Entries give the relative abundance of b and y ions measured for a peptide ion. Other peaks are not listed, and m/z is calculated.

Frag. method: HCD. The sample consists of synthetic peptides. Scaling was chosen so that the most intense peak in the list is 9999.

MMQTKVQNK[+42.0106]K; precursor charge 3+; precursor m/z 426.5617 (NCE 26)
(147.113; 500) "y1"
(263.088; 1000) "b2"
(317.218; 500) "y2"
(391.147; 100) "b3"
(393.745; 600) "y6^2"
(431.261; 900) "y3"
(444.269; 2500) "y7^2"
(508.298; 3798) "y8^2"
(559.320; 1300) "y4"
(573.819; 9999) "y9^2"
(658.388; 1999) "y5"
(786.483; 1100) "y6"
(887.531; 1500) "y7"

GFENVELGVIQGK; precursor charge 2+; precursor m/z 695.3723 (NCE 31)
(147.113; 600) "y1"
(204.134; 4099) "y2"
(205.097; 5000) "b2"
(332.193; 5600) "y3"
(334.140; 1500) "b3"
(445.277; 6000) "y4"
(448.183; 1400) "b4"
(544.345; 1100) "y5"
(547.251; 2099) "b5"
(601.367; 8900) "y6"
(676.294; 300) "b6"
(714.451; 5898) "y7"
(789.378; 300) "b7"
(843.493; 9999) "y8"
(846.399; 200) "b8"
(942.562; 2700) "y9"
(945.468; 200) "b9"
(1056.605; 2900) "y10"
(1185.647; 1000) "y11"

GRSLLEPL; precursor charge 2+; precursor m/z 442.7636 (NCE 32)
(132.102; 500) "y1"
(214.130; 300) "b2"
(229.155; 9999) "y2"
(301.162; 200) "b3"
(414.246; 700) "b4"
(527.330; 2500) "b5"
(656.373; 9198) "b6"

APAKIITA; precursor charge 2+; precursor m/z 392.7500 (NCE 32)
(169.097; 3401) "b2"
(191.103; 8700) "y2"
(240.134; 700) "b3"
(241.160; 100) "b5^2"
(348.226; 1899) "b7^2"
(357.231; 9999) "y7^2"
(368.229; 1600) "b4"
(417.271; 300) "y4"
(481.313; 3100) "b5"
(545.366; 1700) "y5"
(594.397; 1800) "b6"
(616.403; 4299) "y6"
(695.445; 600) "b7"
(713.456; 900) "y7"

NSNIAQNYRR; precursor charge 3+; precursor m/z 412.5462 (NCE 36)
(175.119; 4699) "y1"
(202.082; 2800) "b2"
(247.645; 200) "y3^2"
(304.667; 600) "y4^2"
(316.125; 200) "b3"
(368.696; 3798) "y5^2"
(404.215; 9999) "y6^2"
(460.757; 3798) "y7^2"
(494.283; 100) "y3"
(517.778; 1899) "y8^2"
(561.294; 1600) "y9^2"
(608.326; 500) "y4"
(736.385; 500) "y5"
(807.422; 700) "y6"

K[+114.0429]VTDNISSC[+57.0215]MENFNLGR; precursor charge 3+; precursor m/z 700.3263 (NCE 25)
(232.140; 3401) "y2"
(342.214; 1800) "b2"
(345.224; 1899) "y3"
(436.727; 2300) "b7^2"
(443.261; 1600) "b3"
(459.267; 3401) "y4"
(558.288; 1600) "b4"
(570.750; 1400) "y9^2"
(606.336; 5097) "y5"
(672.331; 6401) "b5"
(720.379; 8300) "y6"
(785.415; 6498) "b6"
(849.421; 9999) "y7"
(872.447; 4199) "b7"
(959.479; 2300) "b8"
(980.462; 6098) "y8"
(1119.510; 1899) "b9"
(1140.492; 2400) "y9"
(1227.525; 2800) "y10"
(1314.557; 1600) "y11"

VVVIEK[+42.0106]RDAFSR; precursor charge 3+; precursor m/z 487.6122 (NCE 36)
(175.119; 1100) "y1"
(199.144; 2099) "b2"
(298.213; 100) "b3"
(409.219; 100) "y3"
(461.249; 2400) "y7^2"
(480.257; 1600) "y4"
(525.770; 1400) "y8^2"
(582.312; 3300) "y9^2"
(595.283; 500) "y5"
(631.846; 9999) "y10^2"
(681.380; 2199) "y11^2"

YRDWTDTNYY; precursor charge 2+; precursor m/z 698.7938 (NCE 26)
(182.081; 3899) "y1"
(320.172; 600) "b2"
(345.145; 4599) "y2"
(419.180; 300) "b6^2"
(435.199; 600) "b3"
(459.187; 300) "y3"
(469.704; 900) "b7^2"
(526.725; 1700) "b8^2"
(560.235; 100) "y4"
(608.257; 4299) "b9^2"
(621.278; 1300) "b4"
(722.326; 1700) "b5"
(837.353; 2900) "b6"
(938.400; 1999) "b7"
(1052.443; 9999) "b8"
(1215.506; 2500) "b9"

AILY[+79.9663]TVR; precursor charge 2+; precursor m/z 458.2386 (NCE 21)
(175.119; 200) "y1"
(185.128; 3300) "b2"
(274.187; 200) "y2"
(298.213; 500) "b3"
(366.178; 4699) "y5^2"
(375.235; 400) "y3"
(422.720; 1100) "y6^2"
(541.242; 100) "b4"
(618.265; 2700) "y4"
(731.349; 9999) "y5"

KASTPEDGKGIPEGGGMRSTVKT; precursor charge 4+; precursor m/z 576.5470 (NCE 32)
(120.066; 2963) "y1"
(200.139; 741) "b2"
(248.160; 2222) "y2"
(287.171; 370) "b3"
(388.219; 1111) "b4"
(407.208; 1482) "y12^3"
(457.733; 185) "b9^2"
(486.243; 1482) "b10^2"
(497.261; 926) "y10^2"
(525.615; 1851) "y16^3"
(542.785; 2778) "b11^2"
(561.782; 555) "y11^2"
(563.958; 555) "y17^3"
(610.309; 9999) "y12^2"
(614.314; 741) "b6"
(639.323; 3334) "y19^3"
(652.986; 1667) "b20^3"
(655.833; 370) "b13^2"
(666.851; 370) "y13^2"
(673.005; 555) "y20^3"
(684.344; 185) "b14^2"
(686.009; 3702) "b21^3"
(695.361; 1482) "y14^2"
(702.016; 926) "y21^3"
(725.695; 1296) "y22^3"
(728.707; 926) "b22^3"
(729.341; 2222) "b7"
(786.363; 555) "b8"
(787.920; 185) "y16^2"
(845.433; 370) "y17^2"
(909.954; 185) "y18^2"
(914.458; 185) "b9"
(928.452; 185) "b19^2"
(936.493; 185) "y9"
(958.481; 926) "y19^2"
(971.479; 370) "b10"
(978.976; 185) "b20^2"
(993.515; 370) "y10"
(1084.563; 741) "b11"
(1122.557; 185) "y11"
(1219.610; 185) "y12"